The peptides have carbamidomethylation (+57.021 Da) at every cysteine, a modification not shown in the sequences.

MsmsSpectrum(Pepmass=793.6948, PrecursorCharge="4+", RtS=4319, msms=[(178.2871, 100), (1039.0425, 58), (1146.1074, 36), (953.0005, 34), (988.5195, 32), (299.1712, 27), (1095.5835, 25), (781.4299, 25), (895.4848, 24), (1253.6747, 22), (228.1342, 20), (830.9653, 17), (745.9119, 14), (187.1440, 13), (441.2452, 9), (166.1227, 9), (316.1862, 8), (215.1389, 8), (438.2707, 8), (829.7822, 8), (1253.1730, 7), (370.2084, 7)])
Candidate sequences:
  LNALAAITLTLTADEVATALAQHAEQRPLR [very likely, 90%]
Elemental formula: C138H235N41O44
Monoisotopic mass: 3170.7412 Da
Error: +2.8 ppm
Share of listed intensity explained: 70%
Bond coverage: 12 of 29
From protein: Nuclease SbcCD subunit C (sbcC, P13458)
Protein positions: 396-425
Neutral mass: 3170.750 Da
Order not shown by the fragments: L1-N2, L4-I7, T8-L9, T18-R30
Ions assigned:
1039.0425 → y19++
1146.1074 → y21++
953.0005 → y17++
988.5195 → y18++
299.1712 → b3
1095.5835 → y20++
781.4299 → y14++
895.4848 → y16++
228.1342 → b2
830.9653 → y15++
745.9119 → y13++
187.1440 → int. IT-CO
316.1862 → int. TLT
215.1389 → int. IT
1253.1730 → y23++
370.2084 → int. NALA

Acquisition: The origin of the sample is Escherichia coli. Sample details: run type: fraction series; strain: K12; material: affinity pull-down eluate from cell lysate; genotype: SPA-tagged yacL; treatment: anti-FLAG pull-down, bait YacL; extract: sulfo-SDA crosslinked tryptic peptides, peptide size exclusion fraction; fraction: SEC fraction 05. Peptides were generated by digestion with trypsin. The peptides were measured on Orbitrap Fusion Lumos.